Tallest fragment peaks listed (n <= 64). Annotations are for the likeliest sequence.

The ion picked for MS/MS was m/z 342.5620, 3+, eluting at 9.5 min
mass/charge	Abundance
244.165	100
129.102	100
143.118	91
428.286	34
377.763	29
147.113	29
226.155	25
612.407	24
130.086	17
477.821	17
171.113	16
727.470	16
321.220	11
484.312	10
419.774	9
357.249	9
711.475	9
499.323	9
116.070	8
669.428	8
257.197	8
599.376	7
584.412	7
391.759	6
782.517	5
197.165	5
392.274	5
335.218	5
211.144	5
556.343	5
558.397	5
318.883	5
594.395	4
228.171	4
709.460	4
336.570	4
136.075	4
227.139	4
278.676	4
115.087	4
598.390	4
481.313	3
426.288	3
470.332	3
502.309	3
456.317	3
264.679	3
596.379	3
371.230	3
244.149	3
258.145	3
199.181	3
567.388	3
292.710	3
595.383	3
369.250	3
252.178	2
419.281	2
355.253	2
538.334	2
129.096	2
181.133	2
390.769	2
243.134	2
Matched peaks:
147.11  y1 +K
244.17  y2 +P
357.25  y3 +I
470.33  y4 +L
599.38  y5 +E
727.47  y6 +K
428.29  y7^2 +K
477.82  y8^2 +V
318.88  y8^3
171.11  b2 +AV
556.34  b5 +KKE
278.68  b5^2
669.43  b6 +L
335.22  b6^2
782.52  b7 +I
391.76  b7^2
129.10  y1-H2O
130.09  y1-NH3
226.16  y2-H2O
227.14  y2-NH3
709.46  y6-H2O
419.28  y7-H2O^2
419.77  y7-NH3^2
538.33  b5-H2O
143.12  a2
211.14  int(IP)
228.17  int(VK)
243.13  int(EL)
257.20  int(KK)
258.15  int(KE)
371.23  int(KEL)
484.31  int(KELI)
499.32  int(KKEL)
Putative IDs:
1) AVKKELIPK | 99%
PTMs: none
Molecular formula: C48H88N12O12
Theoretical neutral mass: 1024.6645 Da
Precursor mass error: -0.3 ppm
Matched intensity: 77%
Bond coverage: 8 of 8
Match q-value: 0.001
Organism: Homo sapiens
Measured neutral mass: 1024.664 Da
Stretches of unproven order: none

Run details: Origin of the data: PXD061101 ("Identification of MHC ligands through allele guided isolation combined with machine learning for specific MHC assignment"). Sample source (organism): Homo sapiens. The study tests how the acetonitrile concentration used to elute MHC class I ligands from C18 cartridges changes which ligands are recovered, including modified peptides and allele-specific ligands. Immunoprecipitated MHC eluates from one cell line lysate were split and eluted with 5%, 20%, 35%, 50% acetonitrile or a sequential mix. The data also support a new MHC class I ligand prediction algorithm. Sample conditions: strain: LP-1; material: cell line MHC class I immunopeptides; extract: sequential acetonitrile elution (mix). Digestion enzyme: none used. MS instrument: Q Exactive | fragmentation: HCD.